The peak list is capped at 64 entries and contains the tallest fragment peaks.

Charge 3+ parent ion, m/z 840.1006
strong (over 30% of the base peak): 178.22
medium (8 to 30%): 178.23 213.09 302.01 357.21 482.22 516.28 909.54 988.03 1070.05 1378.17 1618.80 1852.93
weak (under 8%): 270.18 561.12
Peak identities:
m/z 357.21: y_3
m/z 909.54: y_8
m/z 988.03: y_16^2
Call: APDLFPTDFK[+114.0429]FDTPVDKLPQL (50%); alternatively APDLFPTDFKFDTPVDK[+114.0429]LPQL (10%)
The doubt is over which residue is modified.
Measured neutral mass: 2517.280 Da

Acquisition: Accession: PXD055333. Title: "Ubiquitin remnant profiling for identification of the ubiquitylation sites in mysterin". The specimen is from Homo sapiens. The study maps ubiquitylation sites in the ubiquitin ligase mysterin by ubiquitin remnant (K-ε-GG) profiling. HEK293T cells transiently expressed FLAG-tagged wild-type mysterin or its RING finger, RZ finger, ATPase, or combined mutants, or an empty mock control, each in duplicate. Experimental condition: strain: HEK293T; material: cells; genotype: mysterin RZ finger mutant (H4509A) overexpression; extract: K-ε-GG ubiquitin remnant peptide enrichment. Proteins were proteolysed with trypsin. Peptides were fragmented with HCD and the spectra were recorded on Orbitrap Fusion Lumos.